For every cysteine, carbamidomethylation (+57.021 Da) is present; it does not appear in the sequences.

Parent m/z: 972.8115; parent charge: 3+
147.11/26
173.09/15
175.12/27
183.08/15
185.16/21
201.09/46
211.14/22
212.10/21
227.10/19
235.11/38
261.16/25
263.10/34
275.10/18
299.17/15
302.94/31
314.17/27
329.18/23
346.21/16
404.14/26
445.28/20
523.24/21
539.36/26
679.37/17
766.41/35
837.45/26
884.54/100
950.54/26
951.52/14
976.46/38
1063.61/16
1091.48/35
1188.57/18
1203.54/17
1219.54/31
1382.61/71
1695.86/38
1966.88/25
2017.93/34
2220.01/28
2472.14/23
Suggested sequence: EAILNDEIYCPPETAVLLASYAVQAK, carrying a potassium ion in place of a proton (+37.956 Da) at an undetermined site (40%)
Ions assigned:
- y1, 147.11
- a2, 173.09
- b2-18, 183.08
- b2, 201.09
- internal-YA, 235.11
- internal-AVQ, 299.17
- b3, 314.17
- y3-17, 329.18
- y3, 346.21
- y4, 445.28
- y6, 679.37
- y7, 766.41
- y8, 837.45
- y9, 950.54
- y10, 1063.61
- y21^2, 1188.57
- b10-18, 1203.54
- y16, 1695.86
- b17, 1966.88
- b20-18, 2220.01
- b22, 2472.14

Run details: Material from Cricetulus griseus was analysed. Recorded for this sample: strain: CHO cells; material: cells; extract: membrane fraction. Proteolytic enzyme: trypsin. These spectra were measured on Q Exactive HF. Fragments with a clear isotope pattern were recalculated as singly charged ions.